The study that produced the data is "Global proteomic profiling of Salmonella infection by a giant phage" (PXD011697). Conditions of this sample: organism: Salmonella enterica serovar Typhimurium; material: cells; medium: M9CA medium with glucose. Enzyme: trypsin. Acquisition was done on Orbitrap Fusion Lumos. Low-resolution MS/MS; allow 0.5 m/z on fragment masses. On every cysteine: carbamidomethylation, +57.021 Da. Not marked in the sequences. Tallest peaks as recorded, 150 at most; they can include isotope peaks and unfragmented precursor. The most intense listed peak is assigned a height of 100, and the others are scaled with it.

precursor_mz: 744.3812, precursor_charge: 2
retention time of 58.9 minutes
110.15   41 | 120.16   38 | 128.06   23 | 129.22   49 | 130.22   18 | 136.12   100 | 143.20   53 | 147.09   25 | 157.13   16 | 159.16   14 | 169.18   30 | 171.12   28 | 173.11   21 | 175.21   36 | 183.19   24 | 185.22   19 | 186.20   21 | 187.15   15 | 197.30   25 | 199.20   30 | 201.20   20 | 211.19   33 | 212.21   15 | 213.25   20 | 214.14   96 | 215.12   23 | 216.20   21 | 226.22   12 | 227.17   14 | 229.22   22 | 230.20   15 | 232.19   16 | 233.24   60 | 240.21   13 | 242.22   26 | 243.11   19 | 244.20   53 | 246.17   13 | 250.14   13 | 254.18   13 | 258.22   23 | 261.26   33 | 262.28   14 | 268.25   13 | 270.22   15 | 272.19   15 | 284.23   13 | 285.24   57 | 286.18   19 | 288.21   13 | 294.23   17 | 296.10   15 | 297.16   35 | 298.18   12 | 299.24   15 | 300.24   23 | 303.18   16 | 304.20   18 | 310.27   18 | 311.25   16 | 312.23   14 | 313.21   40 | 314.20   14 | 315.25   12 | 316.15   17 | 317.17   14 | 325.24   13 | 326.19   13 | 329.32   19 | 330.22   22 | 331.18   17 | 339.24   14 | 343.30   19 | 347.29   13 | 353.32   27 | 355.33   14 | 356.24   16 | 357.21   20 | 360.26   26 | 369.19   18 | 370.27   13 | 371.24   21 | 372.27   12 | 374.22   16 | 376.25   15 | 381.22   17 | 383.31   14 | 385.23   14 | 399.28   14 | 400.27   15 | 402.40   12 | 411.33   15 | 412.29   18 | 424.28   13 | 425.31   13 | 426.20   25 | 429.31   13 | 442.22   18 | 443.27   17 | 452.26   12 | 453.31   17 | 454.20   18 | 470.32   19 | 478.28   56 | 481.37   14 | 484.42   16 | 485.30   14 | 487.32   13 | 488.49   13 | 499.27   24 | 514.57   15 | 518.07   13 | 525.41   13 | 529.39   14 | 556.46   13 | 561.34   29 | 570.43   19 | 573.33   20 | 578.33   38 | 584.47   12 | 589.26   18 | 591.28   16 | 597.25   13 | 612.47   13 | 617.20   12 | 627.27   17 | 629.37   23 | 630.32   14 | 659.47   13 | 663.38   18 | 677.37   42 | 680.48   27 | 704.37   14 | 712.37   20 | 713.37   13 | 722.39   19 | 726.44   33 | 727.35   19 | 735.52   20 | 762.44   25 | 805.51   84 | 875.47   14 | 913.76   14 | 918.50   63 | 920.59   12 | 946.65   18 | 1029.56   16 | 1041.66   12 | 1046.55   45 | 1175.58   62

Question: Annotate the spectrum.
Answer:
143.20 → b_2
157.13 → y_1-H2O
175.21 → y_1
186.20 → a_3
214.14 → b_3
285.24 → y_2-H2O or a_4
303.18 → y_2
313.21 → b_4
360.26 → y_3
424.28 → b_5-H2O
442.22 → b_5
578.33 → y_4
677.37 → y_5
735.52 → precursor-H2O^2
805.51 → y_6
918.50 → y_7
1029.56 → y_8-NH3
1046.55 → y_8
1175.58 → y_9

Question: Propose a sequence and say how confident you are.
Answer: AAAVEQLQVW[Dioxidation]GQR
Est. probability: 90%
Next best: none close

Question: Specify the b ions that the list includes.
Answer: b2, b3, b4 and b5.

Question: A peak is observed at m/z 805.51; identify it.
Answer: That peak, m/z 805.51, is y_6: the last 6 residues (QVWGQR), charge 1+.

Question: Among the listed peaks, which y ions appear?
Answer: y1, y2, y3, y4, y5, y6, y7, y8 and y9.